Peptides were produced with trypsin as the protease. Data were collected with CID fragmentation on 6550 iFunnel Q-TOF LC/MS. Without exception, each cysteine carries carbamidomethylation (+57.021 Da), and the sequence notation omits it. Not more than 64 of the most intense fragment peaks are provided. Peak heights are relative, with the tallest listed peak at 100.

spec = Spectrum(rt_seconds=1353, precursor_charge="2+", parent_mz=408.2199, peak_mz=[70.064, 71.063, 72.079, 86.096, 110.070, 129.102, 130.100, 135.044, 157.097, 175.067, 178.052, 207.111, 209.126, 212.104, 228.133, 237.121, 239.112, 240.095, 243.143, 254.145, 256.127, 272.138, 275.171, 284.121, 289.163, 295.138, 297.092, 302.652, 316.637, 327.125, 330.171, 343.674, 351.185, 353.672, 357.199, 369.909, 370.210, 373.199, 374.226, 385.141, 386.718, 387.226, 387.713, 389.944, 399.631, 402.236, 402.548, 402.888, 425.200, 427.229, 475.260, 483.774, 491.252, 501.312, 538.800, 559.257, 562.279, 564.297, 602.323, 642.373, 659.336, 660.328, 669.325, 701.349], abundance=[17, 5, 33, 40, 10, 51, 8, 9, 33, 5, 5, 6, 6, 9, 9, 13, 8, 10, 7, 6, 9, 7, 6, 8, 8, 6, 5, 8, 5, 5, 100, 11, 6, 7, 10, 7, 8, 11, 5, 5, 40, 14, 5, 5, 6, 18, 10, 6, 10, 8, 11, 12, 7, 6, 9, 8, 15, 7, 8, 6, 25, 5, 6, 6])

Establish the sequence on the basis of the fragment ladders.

The precursor has m/z 408.2199 and charge 2+, which gives a neutral mass of 814.425 Da.

y series, read from the C-terminus, beginning at water plus a proton (19.018):
y2 275.171: +256.153 = a gap (could be K + Q, in either order)
y4 491.252: +216.081 = a gap (could be D + T, or E + S, in either order)
y5 562.279: +71.027 = A
y6 659.336: +97.057 = P
Beyond the last y ion, up to the whole peptide (MH+): 156.10 = a gap (could be R, or G + V, in either order)

b series from the N-terminal end, starting value H+ (1.007):
b? 157.097: +156.090 = a gap (could be R, or G + V, in either order)
b? 254.145: +97.048 = P
b? 669.325: +415.180 = a gap that this step does not resolve
Final b -> MH+ less water: 128.10 = K

b 669.325 plus y 275.171 differs from the neutral mass plus two protons by 128.06 = Q

These singly charged ions give only part of the sequence: <156.090>PA<216.081>QK.

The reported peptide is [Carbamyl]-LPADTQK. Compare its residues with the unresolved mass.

156.090 = [Carbamyl]-L (calculated 156.090)
216.081 = DT (calculated 216.075)
The peptide's calculated mass is 814.418 Da.

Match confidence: high, 85%
Fragment ions: Imm-P 70.064, Imm-L/I 86.096, a(1) 129.102, b(1) 157.097, y(4)-H2O^2 237.121, b(2) 254.145, y(2) 275.171, internal-PAD 284.121, y(6)^2 330.171, y(4) 491.252, y(5) 562.279, y(6) 659.336, b(6) 669.325